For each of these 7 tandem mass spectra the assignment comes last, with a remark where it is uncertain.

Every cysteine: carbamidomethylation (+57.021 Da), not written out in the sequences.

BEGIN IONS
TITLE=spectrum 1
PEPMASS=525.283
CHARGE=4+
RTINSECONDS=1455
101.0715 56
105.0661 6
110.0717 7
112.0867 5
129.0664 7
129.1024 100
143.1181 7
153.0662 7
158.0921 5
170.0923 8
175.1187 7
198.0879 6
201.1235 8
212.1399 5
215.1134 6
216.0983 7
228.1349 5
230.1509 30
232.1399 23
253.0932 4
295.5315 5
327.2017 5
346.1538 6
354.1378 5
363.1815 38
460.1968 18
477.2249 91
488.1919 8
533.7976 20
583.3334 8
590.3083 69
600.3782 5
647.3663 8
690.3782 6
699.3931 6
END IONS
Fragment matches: 175.1187 = y1, 232.1399 = y2, 363.1815 = y3, 477.2249 = y4, 590.3083 = y5, 230.1509 = b2, 600.3782 = b6, 533.7976 = b10 2+, 583.3334 = b11 2+, 647.3663 = b12 2+, 158.0921 = y1-NH3, 215.1134 = y2-NH3, 346.1538 = y3-NH3, 460.1968 = y4-NH3, 212.1399 = b2-H2O, 198.0879 = internal QS-H2O, 201.1235 = internal LS, 216.0983 = internal QS, 228.1349 = internal VQ, 253.0932 = internal HD, 101.0715 = immonium Q, 110.0717 = immonium H, 112.0867 = immonium R-NH3
Likeliest peptide: TKGLSILTHDVQSQLNMGR
Estimated probability: 0.98
Calculated mass: 2097.1001 Da

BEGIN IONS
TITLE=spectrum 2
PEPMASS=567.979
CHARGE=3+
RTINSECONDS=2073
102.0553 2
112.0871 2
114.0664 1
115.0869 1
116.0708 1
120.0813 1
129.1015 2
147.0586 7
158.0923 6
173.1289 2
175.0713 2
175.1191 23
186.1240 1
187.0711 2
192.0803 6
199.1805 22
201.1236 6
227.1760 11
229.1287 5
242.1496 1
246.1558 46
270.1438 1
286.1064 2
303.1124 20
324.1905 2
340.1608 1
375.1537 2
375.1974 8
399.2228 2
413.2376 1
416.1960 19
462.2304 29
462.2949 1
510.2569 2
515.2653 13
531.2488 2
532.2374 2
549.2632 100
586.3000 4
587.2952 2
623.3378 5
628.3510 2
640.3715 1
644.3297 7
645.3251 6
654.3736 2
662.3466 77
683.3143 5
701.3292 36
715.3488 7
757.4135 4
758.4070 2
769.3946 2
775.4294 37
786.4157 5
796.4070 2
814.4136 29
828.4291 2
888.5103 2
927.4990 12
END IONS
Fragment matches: no ion series assigned
Likeliest peptide: no reliable match

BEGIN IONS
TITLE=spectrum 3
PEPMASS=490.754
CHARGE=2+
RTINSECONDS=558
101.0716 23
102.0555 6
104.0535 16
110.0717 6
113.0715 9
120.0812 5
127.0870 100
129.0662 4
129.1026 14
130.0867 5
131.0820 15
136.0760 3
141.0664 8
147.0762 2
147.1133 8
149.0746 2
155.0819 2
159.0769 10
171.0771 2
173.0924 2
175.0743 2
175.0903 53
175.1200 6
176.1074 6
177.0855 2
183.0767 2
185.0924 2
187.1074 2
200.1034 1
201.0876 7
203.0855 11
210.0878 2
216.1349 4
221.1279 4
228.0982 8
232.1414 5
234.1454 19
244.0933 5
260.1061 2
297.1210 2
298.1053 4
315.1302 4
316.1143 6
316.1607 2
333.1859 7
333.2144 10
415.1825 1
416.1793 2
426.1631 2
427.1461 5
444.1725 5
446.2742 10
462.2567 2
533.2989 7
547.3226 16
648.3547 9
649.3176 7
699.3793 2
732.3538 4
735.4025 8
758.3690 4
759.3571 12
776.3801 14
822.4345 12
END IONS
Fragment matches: no ion series assigned
Likeliest peptide: none found

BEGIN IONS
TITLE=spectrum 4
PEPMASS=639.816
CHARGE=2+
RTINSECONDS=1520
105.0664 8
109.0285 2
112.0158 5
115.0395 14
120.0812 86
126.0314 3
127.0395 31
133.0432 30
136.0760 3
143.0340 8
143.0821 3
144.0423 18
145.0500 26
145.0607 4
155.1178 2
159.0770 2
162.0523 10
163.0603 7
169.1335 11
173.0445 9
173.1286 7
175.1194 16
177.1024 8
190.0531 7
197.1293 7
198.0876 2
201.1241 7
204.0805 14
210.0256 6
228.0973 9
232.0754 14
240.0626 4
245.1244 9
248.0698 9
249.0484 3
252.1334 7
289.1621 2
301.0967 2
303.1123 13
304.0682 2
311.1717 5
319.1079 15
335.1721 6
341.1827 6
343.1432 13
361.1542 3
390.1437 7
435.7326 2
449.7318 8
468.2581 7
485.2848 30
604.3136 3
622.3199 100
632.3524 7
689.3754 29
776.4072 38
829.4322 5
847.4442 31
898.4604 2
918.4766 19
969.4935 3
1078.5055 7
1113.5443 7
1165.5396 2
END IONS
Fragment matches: no ion series assigned
Likeliest peptide: none found

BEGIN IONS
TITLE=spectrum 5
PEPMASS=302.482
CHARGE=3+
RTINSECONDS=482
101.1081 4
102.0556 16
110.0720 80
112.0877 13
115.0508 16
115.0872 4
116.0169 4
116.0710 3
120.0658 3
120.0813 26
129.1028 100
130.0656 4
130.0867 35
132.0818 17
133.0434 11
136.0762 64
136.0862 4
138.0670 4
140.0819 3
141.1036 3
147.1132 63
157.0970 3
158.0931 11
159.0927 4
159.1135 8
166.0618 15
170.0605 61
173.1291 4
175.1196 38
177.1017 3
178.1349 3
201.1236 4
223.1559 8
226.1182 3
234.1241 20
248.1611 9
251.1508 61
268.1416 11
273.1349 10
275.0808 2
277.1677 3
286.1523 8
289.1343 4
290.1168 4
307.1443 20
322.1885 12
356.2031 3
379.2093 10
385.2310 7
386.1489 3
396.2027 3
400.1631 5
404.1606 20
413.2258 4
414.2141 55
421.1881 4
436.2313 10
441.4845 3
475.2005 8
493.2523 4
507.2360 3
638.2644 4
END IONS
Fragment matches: 147.1132 = y1, 307.1443 = y2, 421.1881 = y3, 251.1508 = b2, 414.2141 = b3, 129.1028 = y1-H2O, 130.0867 = y1-NH3, 289.1343 = y2-H2O, 290.1168 = y2-NH3, 404.1606 = y3-NH3, 475.2005 = y4-NH3, 638.2644 = y5-NH3, 396.2027 = b3-H2O, 234.1241 = b4-H2O 2+, 223.1559 = a2, 275.0808 = internal NC, 101.1081 = immonium K, 110.0720 = immonium H, 133.0434 = immonium C(cam), 136.0762 = immonium Y
Likeliest peptide: LHYANCK
Estimated probability: 0.75

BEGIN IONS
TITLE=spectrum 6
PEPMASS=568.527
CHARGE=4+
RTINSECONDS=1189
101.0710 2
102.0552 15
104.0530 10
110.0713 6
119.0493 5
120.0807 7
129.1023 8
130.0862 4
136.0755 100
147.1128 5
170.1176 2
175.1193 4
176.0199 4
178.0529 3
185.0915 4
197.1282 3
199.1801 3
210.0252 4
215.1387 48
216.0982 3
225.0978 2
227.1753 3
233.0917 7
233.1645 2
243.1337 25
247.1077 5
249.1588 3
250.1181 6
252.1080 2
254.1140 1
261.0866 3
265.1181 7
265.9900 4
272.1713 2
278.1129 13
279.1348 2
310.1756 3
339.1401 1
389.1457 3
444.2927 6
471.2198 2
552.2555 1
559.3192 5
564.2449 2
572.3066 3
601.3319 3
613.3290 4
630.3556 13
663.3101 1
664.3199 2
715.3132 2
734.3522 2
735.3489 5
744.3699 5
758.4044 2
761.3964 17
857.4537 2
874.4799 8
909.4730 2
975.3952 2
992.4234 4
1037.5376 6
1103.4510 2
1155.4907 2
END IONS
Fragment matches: no ion series assigned
Likeliest peptide: unassigned

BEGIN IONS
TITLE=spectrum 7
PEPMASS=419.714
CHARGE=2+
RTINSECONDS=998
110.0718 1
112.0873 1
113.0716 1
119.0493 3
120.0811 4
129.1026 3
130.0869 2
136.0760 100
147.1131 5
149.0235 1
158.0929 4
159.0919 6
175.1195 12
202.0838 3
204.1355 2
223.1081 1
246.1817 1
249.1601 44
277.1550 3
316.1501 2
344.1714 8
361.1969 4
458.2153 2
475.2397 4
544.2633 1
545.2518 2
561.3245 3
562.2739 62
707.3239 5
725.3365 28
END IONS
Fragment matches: no ion series assigned
Likeliest peptide: unknown

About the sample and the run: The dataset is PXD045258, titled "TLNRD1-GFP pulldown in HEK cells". Taxonomy: Homo sapiens. Sample details: strain: HEK293T; material: cell lysate; genotype: transient expression of GFP-TLNRD1; treatment: GFP-TLNRD1 bait; medium: DMEM with 10% fetal bovine serum; extract: GFP-Trap pulldown. Digestion: trypsin. MS/MS on Orbitrap Fusion Lumos, fragmentation by HCD.